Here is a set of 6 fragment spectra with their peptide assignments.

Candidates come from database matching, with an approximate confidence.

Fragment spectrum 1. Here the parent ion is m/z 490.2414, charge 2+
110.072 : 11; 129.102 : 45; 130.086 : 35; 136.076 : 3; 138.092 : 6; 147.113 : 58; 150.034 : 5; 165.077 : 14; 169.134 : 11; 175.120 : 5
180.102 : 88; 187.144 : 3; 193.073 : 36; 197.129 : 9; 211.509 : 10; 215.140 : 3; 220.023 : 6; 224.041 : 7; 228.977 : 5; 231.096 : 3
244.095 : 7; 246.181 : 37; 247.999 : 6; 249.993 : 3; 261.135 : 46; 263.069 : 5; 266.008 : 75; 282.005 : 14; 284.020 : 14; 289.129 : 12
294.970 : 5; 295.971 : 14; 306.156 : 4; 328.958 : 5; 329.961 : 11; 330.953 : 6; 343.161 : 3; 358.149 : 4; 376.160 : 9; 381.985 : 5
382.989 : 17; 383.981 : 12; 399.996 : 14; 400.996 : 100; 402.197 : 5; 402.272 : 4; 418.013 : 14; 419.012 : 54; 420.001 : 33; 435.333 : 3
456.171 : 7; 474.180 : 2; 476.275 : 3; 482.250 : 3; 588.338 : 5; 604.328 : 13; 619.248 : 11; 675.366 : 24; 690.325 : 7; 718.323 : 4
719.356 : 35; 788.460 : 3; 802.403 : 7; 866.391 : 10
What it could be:
1. LM[Oxidation]DGATEVK, very high
Taxon: Bacillus subtilis
Matched peaks:
m/z 129.102: y(1)-H2O
m/z 130.086: y(1)-NH3
m/z 147.113: y(1)
m/z 197.129: b(2)-CH4SO
m/z 246.181: y(2)
m/z 476.275: y(4)
m/z 604.328: y(6)
m/z 719.356: y(7)
m/z 866.391: y(8)

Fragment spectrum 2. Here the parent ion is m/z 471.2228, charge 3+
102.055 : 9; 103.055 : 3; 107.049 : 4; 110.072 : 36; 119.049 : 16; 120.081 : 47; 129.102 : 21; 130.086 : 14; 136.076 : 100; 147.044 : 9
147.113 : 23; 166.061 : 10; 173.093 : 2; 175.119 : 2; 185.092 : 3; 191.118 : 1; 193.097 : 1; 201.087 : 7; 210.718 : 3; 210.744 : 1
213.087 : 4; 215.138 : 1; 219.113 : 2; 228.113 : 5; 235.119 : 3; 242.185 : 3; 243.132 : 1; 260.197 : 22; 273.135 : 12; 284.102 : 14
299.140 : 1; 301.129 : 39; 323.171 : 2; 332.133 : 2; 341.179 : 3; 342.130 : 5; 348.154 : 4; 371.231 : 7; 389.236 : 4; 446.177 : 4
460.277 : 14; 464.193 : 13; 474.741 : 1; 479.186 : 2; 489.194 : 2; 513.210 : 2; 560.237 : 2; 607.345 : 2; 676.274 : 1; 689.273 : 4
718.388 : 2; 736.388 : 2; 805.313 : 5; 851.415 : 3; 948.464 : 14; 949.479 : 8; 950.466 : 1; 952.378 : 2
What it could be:
1. YYHPDEFAELK, high
Taxon: Bacillus subtilis
Matched peaks:
m/z 102.055: imm E
m/z 110.072: imm H
m/z 120.081: imm F
m/z 129.102: y(1)-H2O
m/z 130.086: y(1)-NH3
m/z 136.076: imm Y
m/z 147.113: y(1)
m/z 173.093: internal-AE-CO
m/z 185.092: internal-PD-CO
m/z 191.118: internal-FA-CO
m/z 201.087: internal-AE
m/z 213.087: internal-PD
m/z 215.138: internal-EL-CO
m/z 219.113: internal-FA
m/z 235.119: internal-HP
m/z 242.185: y(2)-H2O
m/z 243.132: internal-EL
m/z 260.197: y(2)
m/z 273.135: internal-YH-CO
m/z 299.140: a(2)
m/z 301.129: internal-YH
m/z 342.130: internal-PDE
m/z 348.154: internal-EFA
m/z 371.231: y(3)-H2O
m/z 389.236: y(3)
m/z 460.277: y(4)
m/z 464.193: b(3)
m/z 474.741: y(8)++
m/z 479.186: internal-HPDE
m/z 513.210: internal-YHPD
m/z 560.237: internal-PDEFA
m/z 607.345: y(5)
m/z 676.274: b(5)
m/z 689.273: internal-PDEFAE
m/z 736.388: y(6)
m/z 805.313: b(6)
m/z 851.415: y(7)
m/z 948.464: y(8)
m/z 952.378: b(7)

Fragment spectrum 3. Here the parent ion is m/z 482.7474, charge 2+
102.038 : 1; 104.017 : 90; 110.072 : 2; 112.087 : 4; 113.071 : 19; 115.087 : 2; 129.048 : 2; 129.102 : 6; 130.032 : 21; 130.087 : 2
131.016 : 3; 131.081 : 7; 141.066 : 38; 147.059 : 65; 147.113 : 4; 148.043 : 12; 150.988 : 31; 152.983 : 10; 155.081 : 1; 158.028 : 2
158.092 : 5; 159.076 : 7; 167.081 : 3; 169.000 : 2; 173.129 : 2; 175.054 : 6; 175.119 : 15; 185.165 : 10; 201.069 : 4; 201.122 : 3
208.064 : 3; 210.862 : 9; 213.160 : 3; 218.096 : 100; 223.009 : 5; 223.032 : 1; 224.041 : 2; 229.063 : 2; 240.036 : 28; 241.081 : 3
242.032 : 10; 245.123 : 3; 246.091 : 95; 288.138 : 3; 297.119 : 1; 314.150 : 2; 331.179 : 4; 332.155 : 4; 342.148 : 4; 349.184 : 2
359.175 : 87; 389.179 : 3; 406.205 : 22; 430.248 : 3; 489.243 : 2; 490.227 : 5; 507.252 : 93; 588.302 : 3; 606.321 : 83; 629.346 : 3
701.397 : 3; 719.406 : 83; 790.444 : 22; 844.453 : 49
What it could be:
1. C[+71.0371]ALVTGSSR, high
Taxon: Bacillus subtilis
Matched peaks:
m/z 112.087: imm R-NH3
m/z 131.081: internal-TG-CO
m/z 141.066: internal-TG-H2O
m/z 147.059: a(1)
m/z 158.092: y(1)-NH3
m/z 159.076: internal-TG
m/z 173.129: internal-VT-CO
m/z 175.119: y(1)
m/z 185.165: internal-LV-CO
m/z 201.122: internal-VT
m/z 213.160: internal-LV
m/z 218.096: a(2)
m/z 245.123: y(2)-NH3
m/z 246.091: b(2)
m/z 331.179: a(3)
m/z 332.155: y(3)-NH3
m/z 349.184: y(3)
m/z 359.175: b(3)
m/z 389.179: y(4)-NH3
m/z 406.205: y(4)
m/z 489.243: y(5)-H2O
m/z 490.227: y(5)-NH3
m/z 507.252: y(5)
m/z 606.321: y(6)
m/z 701.397: y(7)-H2O
m/z 719.406: y(7)
m/z 790.444: y(8)

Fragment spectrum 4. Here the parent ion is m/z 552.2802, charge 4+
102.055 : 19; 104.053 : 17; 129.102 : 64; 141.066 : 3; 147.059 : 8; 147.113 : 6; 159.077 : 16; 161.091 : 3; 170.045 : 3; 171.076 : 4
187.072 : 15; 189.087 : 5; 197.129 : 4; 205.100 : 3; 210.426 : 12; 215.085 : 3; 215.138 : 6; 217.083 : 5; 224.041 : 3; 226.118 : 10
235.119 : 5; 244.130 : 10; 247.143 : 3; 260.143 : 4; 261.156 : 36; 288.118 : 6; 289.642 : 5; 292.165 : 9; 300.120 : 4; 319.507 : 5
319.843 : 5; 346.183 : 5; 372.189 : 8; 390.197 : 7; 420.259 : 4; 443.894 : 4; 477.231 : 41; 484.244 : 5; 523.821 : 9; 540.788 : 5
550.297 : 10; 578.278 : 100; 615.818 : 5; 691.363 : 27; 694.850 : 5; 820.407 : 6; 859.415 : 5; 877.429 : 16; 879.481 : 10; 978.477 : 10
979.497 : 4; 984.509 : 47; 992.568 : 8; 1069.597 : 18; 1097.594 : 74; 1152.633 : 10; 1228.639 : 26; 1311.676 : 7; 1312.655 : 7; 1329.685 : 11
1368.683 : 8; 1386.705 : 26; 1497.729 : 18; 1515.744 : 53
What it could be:
1. KYKPHGVC[+71.0371]LMTGEITSENK, high
Taxon: Bacillus subtilis
Matched peaks:
m/z 102.055: imm E
m/z 104.053: imm M
m/z 129.102: y(1)-H2O
m/z 141.066: internal-TG-H2O
m/z 147.113: y(1)
m/z 159.077: internal-TG
m/z 161.091: internal-TS-CO
m/z 171.076: internal-TS-H2O
m/z 187.072: internal-GE
m/z 189.087: internal-TS
m/z 197.129: internal-IT-H2O
m/z 215.138: internal-IT
m/z 217.083: internal-SE
m/z 235.119: internal-PH
m/z 244.130: y(2)-NH3
m/z 261.156: y(2)
m/z 288.118: internal-TGE
m/z 289.642: y(5)++
m/z 292.165: b(2)
m/z 346.183: y(6)++
m/z 372.189: y(3)-H2O
m/z 390.197: y(3)
m/z 420.259: b(3)
m/z 443.894: b(11)+++
m/z 477.231: y(4)
m/z 484.244: b(8)-NH3++
m/z 540.788: b(9)-NH3++
m/z 578.278: y(5)
m/z 691.363: y(6)
m/z 820.407: y(7)
m/z 859.415: y(8)-H2O
m/z 877.429: y(8)
m/z 978.477: y(9)
m/z 984.509: b(8)
m/z 1069.597: a(9)
m/z 1097.594: b(9)
m/z 1228.639: b(10)
m/z 1311.676: b(11)-H2O
m/z 1312.655: b(11)-NH3
m/z 1329.685: b(11)
m/z 1368.683: b(12)-H2O
m/z 1386.705: b(12)
m/z 1497.729: b(13)-H2O
m/z 1515.744: b(13)

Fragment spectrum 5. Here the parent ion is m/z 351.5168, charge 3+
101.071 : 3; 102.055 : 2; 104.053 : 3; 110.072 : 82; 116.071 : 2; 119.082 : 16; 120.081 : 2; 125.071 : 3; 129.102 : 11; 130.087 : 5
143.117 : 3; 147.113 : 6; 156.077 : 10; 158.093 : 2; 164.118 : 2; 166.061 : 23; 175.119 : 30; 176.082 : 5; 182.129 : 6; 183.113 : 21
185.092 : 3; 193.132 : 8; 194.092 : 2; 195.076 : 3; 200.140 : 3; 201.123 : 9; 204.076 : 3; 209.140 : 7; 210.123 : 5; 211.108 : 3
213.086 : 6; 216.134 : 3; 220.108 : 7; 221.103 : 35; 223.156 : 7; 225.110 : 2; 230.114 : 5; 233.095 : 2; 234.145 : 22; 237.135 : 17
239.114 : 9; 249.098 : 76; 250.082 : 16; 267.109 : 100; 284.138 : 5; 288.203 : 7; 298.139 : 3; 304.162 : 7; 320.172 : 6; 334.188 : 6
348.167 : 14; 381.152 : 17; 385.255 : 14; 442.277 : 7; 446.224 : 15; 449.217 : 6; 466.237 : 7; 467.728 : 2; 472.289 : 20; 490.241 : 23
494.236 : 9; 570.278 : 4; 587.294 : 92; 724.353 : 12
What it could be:
1. AGHDIIPDSK, high
Taxon: Bacillus subtilis
Matched peaks:
m/z 101.071: a(2)
m/z 110.072: imm H
m/z 129.102: y(1)-H2O
m/z 130.087: y(1)-NH3
m/z 147.113: y(1)
m/z 216.134: y(2)-H2O
m/z 234.145: y(2)
m/z 304.162: b(6)++
m/z 381.152: b(4)
m/z 446.224: y(4)
m/z 466.237: a(5)
m/z 494.236: b(5)

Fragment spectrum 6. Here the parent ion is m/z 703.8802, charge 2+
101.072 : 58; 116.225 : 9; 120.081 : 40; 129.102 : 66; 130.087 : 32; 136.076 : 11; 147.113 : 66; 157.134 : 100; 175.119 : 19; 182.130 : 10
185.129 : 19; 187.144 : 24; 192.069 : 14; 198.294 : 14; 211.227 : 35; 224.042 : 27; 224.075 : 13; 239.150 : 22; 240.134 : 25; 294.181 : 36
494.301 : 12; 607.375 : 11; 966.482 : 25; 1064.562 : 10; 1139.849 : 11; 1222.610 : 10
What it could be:
1. AIQKDDEISLFK, very high
Taxon: Bacillus subtilis
Matched peaks:
m/z 101.072: imm Q
m/z 120.081: imm F
m/z 129.102: y(1)-H2O
m/z 130.087: y(1)-NH3
m/z 147.113: y(1)
m/z 157.134: a(2)
m/z 185.129: b(2)
m/z 294.181: y(2)
m/z 494.301: y(4)
m/z 607.375: y(5)
m/z 966.482: y(8)
m/z 1222.610: y(10)

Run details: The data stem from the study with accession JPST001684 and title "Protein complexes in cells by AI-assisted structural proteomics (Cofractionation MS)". Source organism: Bacillus subtilis subsp. subtilis str. 168. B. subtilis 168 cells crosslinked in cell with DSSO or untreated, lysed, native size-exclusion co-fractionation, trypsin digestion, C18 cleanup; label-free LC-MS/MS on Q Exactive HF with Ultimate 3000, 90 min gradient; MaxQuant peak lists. For digestion, trypsin was used.